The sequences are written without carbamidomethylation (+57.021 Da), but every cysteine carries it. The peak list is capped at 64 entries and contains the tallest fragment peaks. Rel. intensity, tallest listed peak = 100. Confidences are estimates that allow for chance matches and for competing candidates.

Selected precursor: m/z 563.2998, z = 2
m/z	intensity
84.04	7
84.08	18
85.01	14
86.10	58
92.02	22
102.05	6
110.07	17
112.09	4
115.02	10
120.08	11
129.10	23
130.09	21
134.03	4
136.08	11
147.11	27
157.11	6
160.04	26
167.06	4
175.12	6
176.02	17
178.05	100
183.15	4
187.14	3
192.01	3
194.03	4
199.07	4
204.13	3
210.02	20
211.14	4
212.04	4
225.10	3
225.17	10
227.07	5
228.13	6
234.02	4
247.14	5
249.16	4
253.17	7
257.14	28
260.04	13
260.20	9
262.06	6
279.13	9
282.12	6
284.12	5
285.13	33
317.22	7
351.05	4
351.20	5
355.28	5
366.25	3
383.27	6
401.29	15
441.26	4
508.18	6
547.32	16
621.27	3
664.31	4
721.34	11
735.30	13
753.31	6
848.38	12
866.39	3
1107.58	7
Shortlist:
1. EDGSHINIIK | fairly confident
Mods: none; Chemical formula: C48H80N14O17; Bond coverage: 4 of 9
Labelled peaks:
147.11	y1
260.20	y2
441.26	y8++
753.31	b7
866.39	b8
129.10	y1-H2O
130.09	y1-NH3
227.07	b2-H2O
508.18	b5-H2O
621.27	b6-H2O
735.30	b7-H2O
848.38	b8-H2O
102.05	a1
282.12	internal GSH
84.04	imm(E-H2O)
84.08	imm(K-NH3)
86.10	imm(L/I)
110.07	imm(H)

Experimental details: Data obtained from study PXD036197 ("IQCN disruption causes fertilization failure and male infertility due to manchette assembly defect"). Sample from Mus musculus. Sample conditions: strain: C57BL/6J; material: testis; time: 8 weeks of age; extract: calmodulin immunoprecipitation eluate. Proteins were subjected to digestion with trypsin. The mass spectrometer was Q Exactive HF. Fragment peaks have been charge-reduced to 1+ wherever their charge could be determined.